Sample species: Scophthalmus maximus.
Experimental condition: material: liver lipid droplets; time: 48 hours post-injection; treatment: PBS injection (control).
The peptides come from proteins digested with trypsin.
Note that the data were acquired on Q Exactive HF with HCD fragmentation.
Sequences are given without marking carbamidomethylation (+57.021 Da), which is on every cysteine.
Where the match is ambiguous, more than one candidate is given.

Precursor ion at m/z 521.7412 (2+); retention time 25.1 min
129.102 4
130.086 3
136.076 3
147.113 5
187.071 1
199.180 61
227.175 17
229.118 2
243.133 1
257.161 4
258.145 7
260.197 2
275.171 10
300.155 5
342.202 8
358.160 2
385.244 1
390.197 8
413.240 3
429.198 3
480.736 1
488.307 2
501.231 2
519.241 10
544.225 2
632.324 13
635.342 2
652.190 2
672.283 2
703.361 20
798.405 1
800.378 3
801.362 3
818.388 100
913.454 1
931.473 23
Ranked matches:
- EDYM(ox)DIIK | 0.90
PTMs: oxidation on M4
Molecular formula: C45H71N9O17S
Theoretical neutral mass: 1041.4689 Da
Mass error: -1.0 ppm
Backbone bonds with an ion: 5 of 7
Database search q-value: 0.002
Measured neutral mass: 1041.468 Da
Order not shown by the fragments: E1-D2, D5-I6
Ion assignments: 129.102 y1-H2O, 130.086 y1-NH3, 136.076 Imm-Y, 147.113 y1, 260.197 y2, 488.307 y4, 635.342 y5, 652.190 b5-H2O, 798.405 y6